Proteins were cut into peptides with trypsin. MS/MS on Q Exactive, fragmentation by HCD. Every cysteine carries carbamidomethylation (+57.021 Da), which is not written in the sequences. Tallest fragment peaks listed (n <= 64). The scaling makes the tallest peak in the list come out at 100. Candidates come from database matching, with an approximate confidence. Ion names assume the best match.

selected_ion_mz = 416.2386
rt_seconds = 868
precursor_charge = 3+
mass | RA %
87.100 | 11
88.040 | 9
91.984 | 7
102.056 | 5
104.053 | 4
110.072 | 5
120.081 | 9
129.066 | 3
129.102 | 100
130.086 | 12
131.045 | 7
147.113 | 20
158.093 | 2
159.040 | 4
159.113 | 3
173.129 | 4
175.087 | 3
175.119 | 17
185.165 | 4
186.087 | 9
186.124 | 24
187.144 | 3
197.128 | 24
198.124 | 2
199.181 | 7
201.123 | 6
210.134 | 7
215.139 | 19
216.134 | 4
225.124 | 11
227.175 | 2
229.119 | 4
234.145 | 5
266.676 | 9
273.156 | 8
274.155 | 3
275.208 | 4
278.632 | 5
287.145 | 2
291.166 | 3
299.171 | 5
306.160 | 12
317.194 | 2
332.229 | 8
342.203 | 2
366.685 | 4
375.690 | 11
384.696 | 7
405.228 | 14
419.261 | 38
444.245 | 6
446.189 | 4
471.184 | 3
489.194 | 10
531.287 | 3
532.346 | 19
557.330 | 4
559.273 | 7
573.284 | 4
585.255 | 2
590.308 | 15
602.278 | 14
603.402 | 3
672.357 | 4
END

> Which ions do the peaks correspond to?
| m/z | ion |
|---|---|
| 147.113 | y1 +K |
| 275.208 | y2 +K |
| 332.229 | y3 +G |
| 419.261 | y4 +S |
| 210.134 | y4 2+ |
| 532.346 | y5 +L |
| 266.676 | y5 2+ |
| 159.040 | b1 +(+43.01)-D |
| 489.194 | b4 +SKD |
| 602.278 | b5 +L |
| 129.102 | y1-H2O |
| 130.086 | y1-NH3 |
| 471.184 | b4-H2O |
| 585.255 | b5-NH3 |
| 131.045 | a1 |
| 273.156 | internal SGK |
| 342.203 | internal DLL |
| 444.245 | internal SKDL |
| 88.040 | imm D |

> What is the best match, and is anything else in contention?
(+43.01)-DSKDLLLSGKK [85%]

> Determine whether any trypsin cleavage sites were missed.
2, C-terminal to K3 and K10.

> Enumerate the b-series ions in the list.
b1, b4 and b5.

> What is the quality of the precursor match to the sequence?
The theoretical value, m/z 416.2382, yields a relative error of +0.9 ppm.

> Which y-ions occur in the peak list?
y1, y2, y3, y4 and y5.